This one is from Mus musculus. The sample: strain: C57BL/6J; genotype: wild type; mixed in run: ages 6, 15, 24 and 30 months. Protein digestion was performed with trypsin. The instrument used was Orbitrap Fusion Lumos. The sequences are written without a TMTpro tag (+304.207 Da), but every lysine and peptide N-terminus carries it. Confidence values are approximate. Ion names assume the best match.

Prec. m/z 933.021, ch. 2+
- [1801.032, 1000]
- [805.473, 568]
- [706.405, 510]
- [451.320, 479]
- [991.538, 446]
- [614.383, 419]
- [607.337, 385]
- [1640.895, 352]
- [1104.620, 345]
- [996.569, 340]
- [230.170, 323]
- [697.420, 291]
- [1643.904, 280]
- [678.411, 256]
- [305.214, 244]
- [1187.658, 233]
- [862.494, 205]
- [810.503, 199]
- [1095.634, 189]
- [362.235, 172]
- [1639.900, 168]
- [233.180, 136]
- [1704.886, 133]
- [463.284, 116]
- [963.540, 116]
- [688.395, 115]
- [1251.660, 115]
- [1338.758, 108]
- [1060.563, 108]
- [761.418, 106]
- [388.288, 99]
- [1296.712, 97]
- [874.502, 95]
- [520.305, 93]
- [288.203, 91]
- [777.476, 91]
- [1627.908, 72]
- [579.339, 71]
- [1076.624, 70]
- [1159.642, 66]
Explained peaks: 451.32 = y1 +K; 614.38 = y2 +Y; 761.42 = y3 +M(ox); 874.50 = y4 +L; 1060.56 = y6 +GE; 1159.64 = y7 +V; 362.24 = b1 +G; 463.28 = b2 +T; 520.31 = b3 +G; 607.34 = b4 +S; 706.41 = b5 +V; 805.47 = b6 +V; 862.49 = b7 +G; 991.54 = b8 +E; 1104.62 = b9 +L; 1251.66 = b10 +M(ox); 697.42 = y3-CH4SO; 810.50 = y4-CH4SO; 996.57 = y6-CH4SO; 1095.63 = y7-CH4SO; 1338.76 = y10-CH4SO; 688.40 = b5-H2O; 1187.66 = b10-CH4SO; 579.34 = a4; 678.41 = a5; 777.48 = a6; 963.54 = a8; 1076.62 = a9; 305.21 = tag ion
Interpretation: GTGSVVGELM(ox)YK
Confidence: 99%
Mods: oxidation on M10
Calculated mass: 1864.0261 Da
Bonds covered: 11 of 11
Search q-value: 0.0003
From protein: Electrogenic aspartate/glutamate antiporter SLC25A12, mitochondrial (Slc25a12, Q8BH59)
Residues: 359-370
Measured neutral mass: 1864.027 Da
Residues whose order the peaks leave open: none